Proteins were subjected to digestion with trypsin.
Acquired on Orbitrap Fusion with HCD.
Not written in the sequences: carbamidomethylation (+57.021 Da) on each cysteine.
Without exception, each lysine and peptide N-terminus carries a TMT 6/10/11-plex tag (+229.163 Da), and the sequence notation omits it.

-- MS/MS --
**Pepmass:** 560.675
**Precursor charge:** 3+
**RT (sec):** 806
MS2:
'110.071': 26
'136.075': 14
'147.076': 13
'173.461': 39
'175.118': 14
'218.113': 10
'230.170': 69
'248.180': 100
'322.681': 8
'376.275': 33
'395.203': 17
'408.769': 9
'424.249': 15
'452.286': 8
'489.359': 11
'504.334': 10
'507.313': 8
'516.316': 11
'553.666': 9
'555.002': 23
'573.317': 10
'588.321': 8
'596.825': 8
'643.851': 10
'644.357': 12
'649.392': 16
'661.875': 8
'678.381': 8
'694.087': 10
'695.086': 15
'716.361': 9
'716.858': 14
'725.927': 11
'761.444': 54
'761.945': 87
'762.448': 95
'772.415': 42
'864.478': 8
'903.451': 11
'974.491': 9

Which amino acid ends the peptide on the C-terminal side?
K = lysine.

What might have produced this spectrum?
KQTSQCLK
Match probability: 0.99

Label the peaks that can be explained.
- cleaved tag, 230.17
- y1, 376.28
- b3++, 408.77
- b4++, 452.29
- y2, 489.36
- b5-H2O++, 507.31
- b5++, 516.32
- precursor-NH3+++, 555.00
- b7-NH3++, 644.36
- y3, 649.39
- y5, 864.48

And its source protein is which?
Leucine--tRNA ligase, cytoplasmic (LARS1, Q9P2J5), residues 541 to 548.

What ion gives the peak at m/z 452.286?
Assignment for m/z 452.286: b4++, i.e. the first 4 residues (KQTS), charge 2+.

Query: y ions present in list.
y1, y2, y3 and y5.

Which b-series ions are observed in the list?
b3, b4 and b5.